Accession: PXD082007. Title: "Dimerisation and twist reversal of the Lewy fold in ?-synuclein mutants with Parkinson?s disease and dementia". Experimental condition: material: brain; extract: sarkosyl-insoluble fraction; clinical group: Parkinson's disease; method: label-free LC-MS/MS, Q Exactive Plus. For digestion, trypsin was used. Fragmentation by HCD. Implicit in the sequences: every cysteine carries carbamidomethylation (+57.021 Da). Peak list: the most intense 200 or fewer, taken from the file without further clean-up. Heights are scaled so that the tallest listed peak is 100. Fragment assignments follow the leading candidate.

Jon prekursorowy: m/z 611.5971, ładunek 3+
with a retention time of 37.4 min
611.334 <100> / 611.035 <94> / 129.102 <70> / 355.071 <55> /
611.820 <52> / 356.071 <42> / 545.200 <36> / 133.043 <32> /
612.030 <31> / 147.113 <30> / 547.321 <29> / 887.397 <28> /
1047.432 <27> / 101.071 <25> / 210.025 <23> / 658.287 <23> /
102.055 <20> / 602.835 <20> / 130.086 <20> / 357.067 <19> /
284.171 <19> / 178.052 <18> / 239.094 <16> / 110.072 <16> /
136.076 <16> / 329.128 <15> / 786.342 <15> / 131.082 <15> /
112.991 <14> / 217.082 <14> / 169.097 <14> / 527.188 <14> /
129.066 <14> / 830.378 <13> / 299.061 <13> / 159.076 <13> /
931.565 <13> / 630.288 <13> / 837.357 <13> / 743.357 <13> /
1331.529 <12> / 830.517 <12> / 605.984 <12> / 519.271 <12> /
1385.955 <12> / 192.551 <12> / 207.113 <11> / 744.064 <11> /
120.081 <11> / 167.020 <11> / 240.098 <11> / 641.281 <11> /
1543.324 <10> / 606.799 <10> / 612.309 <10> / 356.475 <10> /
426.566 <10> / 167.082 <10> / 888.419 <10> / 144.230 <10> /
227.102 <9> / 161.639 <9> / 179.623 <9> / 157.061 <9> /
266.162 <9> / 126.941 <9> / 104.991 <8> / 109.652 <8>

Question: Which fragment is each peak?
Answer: [(147.113, "y(1)"), (284.171, "y(2)"), (743.357, "y(6)"), (830.378, "y(7)"), (887.397, "y(8)"), (1047.432, "y(9)"), (329.128, "b(3)"), (545.200, "b(5)"), (658.287, "b(6)"), (786.342, "b(7)"), (129.102, "y(1)-H2O"), (130.086, "y(1)-NH3"), (266.162, "y(2)-H2O"), (527.188, "b(5)-H2O"), (133.043, "a(1)"), (630.288, "a(6)"), (101.071, "immonium Q"), (102.055, "immonium E"), (110.072, "immonium H")]

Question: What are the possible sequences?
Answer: CPASEIQCGSGECIHK (99%)

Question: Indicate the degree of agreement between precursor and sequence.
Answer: The theoretical value, m/z 611.5957, yields a relative error of +2.4 ppm.